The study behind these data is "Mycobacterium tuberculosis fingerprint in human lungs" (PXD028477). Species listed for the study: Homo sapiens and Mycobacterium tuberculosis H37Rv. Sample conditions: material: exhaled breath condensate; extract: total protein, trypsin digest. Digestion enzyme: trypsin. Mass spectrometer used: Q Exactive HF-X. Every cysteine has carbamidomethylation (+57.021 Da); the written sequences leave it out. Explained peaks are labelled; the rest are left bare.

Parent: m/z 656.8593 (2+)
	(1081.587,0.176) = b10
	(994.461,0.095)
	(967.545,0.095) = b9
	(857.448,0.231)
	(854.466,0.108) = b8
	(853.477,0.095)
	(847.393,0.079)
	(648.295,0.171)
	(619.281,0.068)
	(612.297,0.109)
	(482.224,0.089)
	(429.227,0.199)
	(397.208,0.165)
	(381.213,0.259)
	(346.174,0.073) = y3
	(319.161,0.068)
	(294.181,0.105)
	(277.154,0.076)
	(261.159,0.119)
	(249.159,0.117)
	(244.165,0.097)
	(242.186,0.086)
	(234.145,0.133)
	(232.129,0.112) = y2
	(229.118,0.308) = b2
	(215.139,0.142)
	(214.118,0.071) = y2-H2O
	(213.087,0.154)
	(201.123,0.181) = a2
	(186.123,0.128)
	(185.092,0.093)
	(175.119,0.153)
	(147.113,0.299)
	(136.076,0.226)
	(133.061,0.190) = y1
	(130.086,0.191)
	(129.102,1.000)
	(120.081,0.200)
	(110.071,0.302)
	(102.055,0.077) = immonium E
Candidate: VELKPGETLNVN
Assignment confidence: 0.90
PTMs: none; Mass error: +0.5 ppm; Bond coverage: 5 of 11; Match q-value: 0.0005; Protein match: Complement C3 (C3, Q2UVX4); Observed mass: 1311.704 Da; Cleavage: one end was not made by the enzyme